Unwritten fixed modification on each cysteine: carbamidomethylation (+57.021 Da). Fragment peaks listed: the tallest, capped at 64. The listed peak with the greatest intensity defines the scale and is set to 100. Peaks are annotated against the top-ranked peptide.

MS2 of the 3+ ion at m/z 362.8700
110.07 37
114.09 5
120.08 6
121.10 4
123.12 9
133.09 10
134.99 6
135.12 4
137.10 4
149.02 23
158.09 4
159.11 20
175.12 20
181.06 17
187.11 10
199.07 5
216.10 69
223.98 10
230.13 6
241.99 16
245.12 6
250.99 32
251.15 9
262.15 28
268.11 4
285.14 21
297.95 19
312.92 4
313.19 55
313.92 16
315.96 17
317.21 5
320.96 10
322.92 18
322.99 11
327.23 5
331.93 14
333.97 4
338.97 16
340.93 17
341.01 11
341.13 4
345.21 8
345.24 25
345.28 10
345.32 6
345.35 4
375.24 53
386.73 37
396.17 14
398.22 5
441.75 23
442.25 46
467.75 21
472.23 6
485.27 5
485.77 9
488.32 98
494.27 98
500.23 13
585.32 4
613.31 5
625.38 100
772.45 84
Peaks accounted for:
y1 +R: 175.12
y2 +S: 262.15
y3 +L: 375.24
y4 +L: 488.32
y5 +H: 625.38
y5++: 313.19
y6 +F: 772.45
y6++: 386.73
y8++ +SQ: 494.27
b2 +VS: 187.11
y1-NH3: 158.09
y2-NH3: 245.12
y7-H2O++: 441.75
y7-NH3++: 442.25
y8-H2O++: 485.27
a2: 159.11
int. SQ: 216.10
int. HL: 251.15
int. FH: 285.14
int. SQFH: 500.23
immonium H: 110.07
immonium F: 120.08
Matches:
* VSQFHLLSR [good, 90%]
Modified residues: none
Chemical formula: C49H79N15O13
Theoretical neutral mass: 1085.5982 Da
Mass error: -9.2 ppm
Share of listed intensity explained: 66%
Bonds covered: 8 of 8
From protein: tRNA wybutosine-synthesizing protein 4 (LCMT2, O60294)
Protein positions: 386-394
Protein's organism: Homo sapiens
Order not fixed by the main ion series: none

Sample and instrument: The specimen is from Homo sapiens. Digestion enzyme: trypsin. Peptide fragmentation: HCD.